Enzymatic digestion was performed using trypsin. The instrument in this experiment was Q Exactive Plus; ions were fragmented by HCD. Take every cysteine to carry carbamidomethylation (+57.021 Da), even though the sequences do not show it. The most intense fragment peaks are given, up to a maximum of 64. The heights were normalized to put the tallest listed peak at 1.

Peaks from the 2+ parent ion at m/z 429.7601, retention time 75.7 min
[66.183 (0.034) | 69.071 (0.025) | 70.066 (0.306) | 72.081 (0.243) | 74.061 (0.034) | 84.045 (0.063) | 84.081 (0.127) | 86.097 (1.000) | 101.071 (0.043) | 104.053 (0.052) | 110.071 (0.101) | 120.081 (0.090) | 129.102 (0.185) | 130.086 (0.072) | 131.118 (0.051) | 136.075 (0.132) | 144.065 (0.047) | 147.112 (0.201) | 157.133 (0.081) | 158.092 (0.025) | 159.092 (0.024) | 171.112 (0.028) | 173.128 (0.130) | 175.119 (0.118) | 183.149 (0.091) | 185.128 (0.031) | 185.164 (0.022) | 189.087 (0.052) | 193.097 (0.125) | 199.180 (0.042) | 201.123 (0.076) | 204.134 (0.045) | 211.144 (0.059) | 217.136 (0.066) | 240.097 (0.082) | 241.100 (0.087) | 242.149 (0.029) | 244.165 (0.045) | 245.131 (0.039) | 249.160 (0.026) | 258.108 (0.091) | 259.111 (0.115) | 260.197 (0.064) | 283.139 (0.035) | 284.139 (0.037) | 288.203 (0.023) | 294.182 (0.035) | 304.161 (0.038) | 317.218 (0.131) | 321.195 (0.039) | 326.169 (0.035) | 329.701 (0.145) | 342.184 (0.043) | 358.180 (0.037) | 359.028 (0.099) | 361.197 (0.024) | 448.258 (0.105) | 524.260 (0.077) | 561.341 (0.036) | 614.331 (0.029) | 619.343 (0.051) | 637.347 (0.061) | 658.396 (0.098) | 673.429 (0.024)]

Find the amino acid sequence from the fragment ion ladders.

The precursor is at m/z 429.7601, its charge is 2+, and its neutral mass is 857.506 Da.

Stepping through the y ions from the C-terminus, beginning from water plus a proton (19.018):
y1 147.112: +128.094 = K
y2 204.134: +57.022 = G
y3 317.218: +113.084 = L/I
y4 448.258: +131.040 = M
y5 561.341: +113.083 = L/I
y6 658.396: +97.055 = P
Step from the last y ion to MH+: 200.12 = possibly L/I + S, or T + V

Combined: [gap 200.12]PLMLGK. These steps give only the mass of each gap. Any L could be I.

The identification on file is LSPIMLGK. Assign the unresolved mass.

200.12 Da is LS, whose residues add up to 200.116.
The whole peptide comes to 857.504 Da, against 857.506 measured.

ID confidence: very high
Peak assignments: immonium P at 70.066 | immonium K-NH3 at 84.081 | immonium L/I at 86.097 | immonium M at 104.053 | y1-H2O+ at 129.102 | y1-NH3+ at 130.086 | y1+ at 147.112 | int(LG) at 171.112 | a2+ at 173.128 | int(PI-CO) at 183.149 | b2+ at 201.123 | y2+ at 204.134 | int(PI) at 211.144 | int(IM-CO) at 217.136 | int(IM) at 245.131 | y3+ at 317.218 | y6++ at 329.701 | int(PIM) at 342.184 | y4+ at 448.258 | y5+ at 561.341 | y6+ at 658.396